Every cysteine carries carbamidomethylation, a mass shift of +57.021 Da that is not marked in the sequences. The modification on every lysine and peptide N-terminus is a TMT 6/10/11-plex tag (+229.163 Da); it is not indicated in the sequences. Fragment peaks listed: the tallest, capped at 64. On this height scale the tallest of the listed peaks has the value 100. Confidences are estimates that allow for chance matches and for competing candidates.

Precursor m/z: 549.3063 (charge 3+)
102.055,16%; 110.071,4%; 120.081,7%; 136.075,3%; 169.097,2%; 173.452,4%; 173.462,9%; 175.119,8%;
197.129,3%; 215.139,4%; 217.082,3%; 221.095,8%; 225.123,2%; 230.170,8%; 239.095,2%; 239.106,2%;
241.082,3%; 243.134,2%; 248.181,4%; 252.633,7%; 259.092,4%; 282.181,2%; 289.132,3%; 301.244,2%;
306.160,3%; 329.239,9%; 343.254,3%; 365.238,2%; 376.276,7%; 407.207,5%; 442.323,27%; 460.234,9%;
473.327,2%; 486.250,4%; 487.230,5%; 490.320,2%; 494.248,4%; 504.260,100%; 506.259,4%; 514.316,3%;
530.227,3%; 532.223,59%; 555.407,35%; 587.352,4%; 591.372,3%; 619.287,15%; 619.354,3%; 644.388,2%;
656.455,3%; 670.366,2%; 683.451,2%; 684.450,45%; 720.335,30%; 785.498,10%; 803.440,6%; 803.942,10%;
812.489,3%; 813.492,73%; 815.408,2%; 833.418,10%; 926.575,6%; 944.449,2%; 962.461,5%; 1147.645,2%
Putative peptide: VLLEELTDPTMR
Confidence: 99%
Elemental formula: C69[13C]4H125N16[15N]O23S; Theoretical neutral mass: 1644.8959 Da; Source protein: Ankyrin repeat and SAM domain-containing protein 1A (ANKS1A, Q92625); Organism: Homo sapiens; Neutral mass: 1644.897 Da
Peak assignments: 175.119 y1, 306.160 y2, 407.207 y3, 504.260 y4, 252.633 y4++, 619.287 y5, 720.335 y6, 833.418 y7, 962.461 y8, 329.239 b1, 442.323 b2, 555.407 b3, 684.450 b4, 813.492 b5, 926.575 b6, 289.132 y2-NH3, 486.250 y4-H2O, 487.230 y4-NH3, 815.408 y7-H2O, 944.449 y8-H2O, 301.244 a1, 656.455 a4, 785.498 a5, 197.129 internal LT-H2O, 215.139 internal LT, 217.082 internal TD, 225.123 internal LE-H2O, 241.082 internal EE-H2O, 243.134 internal LE, 259.092 internal EE, 102.055 imm E, 230.170 tag ion

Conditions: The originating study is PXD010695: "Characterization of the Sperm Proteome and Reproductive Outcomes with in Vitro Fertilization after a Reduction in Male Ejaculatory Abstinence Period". The material is from Homo sapiens. Conditions of this sample: material: sperm from semen; clinical group: normal. Proteins were cut into peptides with trypsin. MS instrument: Orbitrap Fusion | fragmentation: HCD.